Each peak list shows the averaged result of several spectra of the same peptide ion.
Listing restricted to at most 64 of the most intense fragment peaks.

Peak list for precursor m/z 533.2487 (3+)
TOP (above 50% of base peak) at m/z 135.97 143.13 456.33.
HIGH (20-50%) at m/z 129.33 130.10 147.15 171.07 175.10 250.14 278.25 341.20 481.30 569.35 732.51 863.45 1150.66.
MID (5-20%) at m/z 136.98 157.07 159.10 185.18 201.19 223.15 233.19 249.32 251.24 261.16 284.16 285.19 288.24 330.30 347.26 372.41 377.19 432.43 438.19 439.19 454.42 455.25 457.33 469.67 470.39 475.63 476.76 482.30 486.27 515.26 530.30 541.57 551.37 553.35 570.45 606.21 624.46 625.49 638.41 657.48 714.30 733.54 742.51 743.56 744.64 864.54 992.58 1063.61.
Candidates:
- GINYSAEMYLN(+0.98)GHK (0.99)
Elemental formula: C70H104N18O23S
Cleavages seen: 11 of 13
Fragment matches: y1-18 (129.33), immonium Y (135.97), a2 (143.13), y1 (147.15), y2 (284.16), b3 (285.19), y3 (341.20), y7^2 (432.43), y4-18 (438.19), y4 (456.33), y4 isotope (457.33), b9^2 (515.26), y5-18 (551.37), y5 (569.35), y5 isotope (570.45), b6 (606.21), y11^2 (657.48), y12^2 or y6-18 (714.30), y6 (732.51), y6 isotope (733.54), y7 (863.45), y7 isotope (864.54), y8 (992.58), y9 (1063.61), y10 (1150.66)

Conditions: The biological source of the sample is Zea mays. Precursor fragmentation: HCD. Low-resolution MS/MS; allow 0.5 m/z on fragment masses.